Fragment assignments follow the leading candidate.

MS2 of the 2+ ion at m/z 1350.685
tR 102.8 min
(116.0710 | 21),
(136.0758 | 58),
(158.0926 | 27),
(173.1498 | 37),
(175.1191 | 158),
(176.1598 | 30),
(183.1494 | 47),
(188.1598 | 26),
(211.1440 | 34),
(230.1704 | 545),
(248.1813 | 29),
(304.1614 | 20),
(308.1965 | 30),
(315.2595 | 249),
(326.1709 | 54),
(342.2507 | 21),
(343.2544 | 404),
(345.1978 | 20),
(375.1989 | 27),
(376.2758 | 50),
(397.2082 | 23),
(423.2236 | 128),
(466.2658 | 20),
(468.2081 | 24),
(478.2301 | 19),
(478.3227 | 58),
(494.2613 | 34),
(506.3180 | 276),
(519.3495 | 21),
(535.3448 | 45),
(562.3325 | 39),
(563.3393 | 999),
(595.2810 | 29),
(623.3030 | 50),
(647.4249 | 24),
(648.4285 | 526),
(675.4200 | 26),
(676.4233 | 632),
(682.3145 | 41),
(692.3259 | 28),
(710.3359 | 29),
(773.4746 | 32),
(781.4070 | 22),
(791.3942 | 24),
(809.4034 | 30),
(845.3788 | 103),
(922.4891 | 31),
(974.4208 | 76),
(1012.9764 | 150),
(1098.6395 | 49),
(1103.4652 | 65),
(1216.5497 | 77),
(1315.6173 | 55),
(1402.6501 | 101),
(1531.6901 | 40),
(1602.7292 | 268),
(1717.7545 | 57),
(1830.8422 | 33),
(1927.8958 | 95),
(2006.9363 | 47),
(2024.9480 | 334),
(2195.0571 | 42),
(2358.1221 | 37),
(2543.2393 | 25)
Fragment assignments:
175.12 y1
304.16 y2
375.20 y3
595.28 y5
682.31 y6
845.38 y7
974.42 y8
1103.47 y9
1216.55 y10
1315.62 y11
1402.65 y12
1531.69 y13
1602.73 y14
1717.75 y15
1830.84 y16
1927.90 y17
2024.95 y18
1012.98 y18++
2195.06 y20
2358.12 y21
343.25 b1
506.32 b2
563.34 b3
676.42 b4
773.47 b5
1098.64 b8
158.09 y1-NH3
2006.94 y18-H2O
315.26 a1
478.32 a2
535.34 a3
648.43 a4
183.15 int. LP-CO
211.14 int. LP
308.20 int. LPP
326.17 int. PLD
397.21 int. PLDA
423.22 int. PPLD
494.26 int. PPLDA
623.30 int. PPLDAE
136.08 Imm-Y
230.17 intact tag
Putative peptide: [TMT6plex]-LYGLPPLDAESVIEEYSGYAER
Confidence: very high, 99%
Could also be: none found
Bond coverage: 20 of 21
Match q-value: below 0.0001

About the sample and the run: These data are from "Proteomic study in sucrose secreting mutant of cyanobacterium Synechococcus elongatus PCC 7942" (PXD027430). Source species: Synechococcus elongatus PCC 7942 = FACHB-805. Sample conditions: strain: PCC 7942. Digestion enzyme: trypsin. Note that the instrument was Q Exactive HF.